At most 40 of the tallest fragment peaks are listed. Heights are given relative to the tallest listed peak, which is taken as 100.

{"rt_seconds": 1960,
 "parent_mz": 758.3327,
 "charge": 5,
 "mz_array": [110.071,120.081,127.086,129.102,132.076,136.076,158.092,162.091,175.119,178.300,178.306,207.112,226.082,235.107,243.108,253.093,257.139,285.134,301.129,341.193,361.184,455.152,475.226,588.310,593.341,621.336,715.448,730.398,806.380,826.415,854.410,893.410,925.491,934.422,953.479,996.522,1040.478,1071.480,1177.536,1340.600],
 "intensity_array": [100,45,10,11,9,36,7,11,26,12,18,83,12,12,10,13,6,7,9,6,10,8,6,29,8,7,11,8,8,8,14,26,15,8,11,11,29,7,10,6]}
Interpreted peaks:
y(1) +R: 175.12
y(3) +GE: 361.18
y(4) +N: 475.23
y(5) +L: 588.31
y(6) +W[Dioxidation]: 806.38
y(7) +S: 893.41
y(8) +F: 1040.48
y(9) +H: 1177.54
y(10) +Y: 1340.60
b(2) +SF: 235.11
y(1)-NH3: 158.09
a(2): 207.11
int. NQ: 243.11
int. HD: 253.09
int. HF-CO: 257.14
int. HF: 285.13
int. YH: 301.13
int. PSR: 341.19
int. HDSD: 455.15
imm. H: 110.07
imm. F: 120.08
imm. Y: 136.08
Assignment: SFNQAPSRPSSGGGAVHDSDSQYDYHFSW[Dioxidation]LNGER (40%)
Precursor neutral mass: 3786.627 Da

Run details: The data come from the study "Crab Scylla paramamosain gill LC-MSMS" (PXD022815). Taxon: Scylla paramamosain. Protein cleavage by trypsin. Spectra were acquired by HCD fragmentation; the instrument was Orbitrap Fusion Lumos.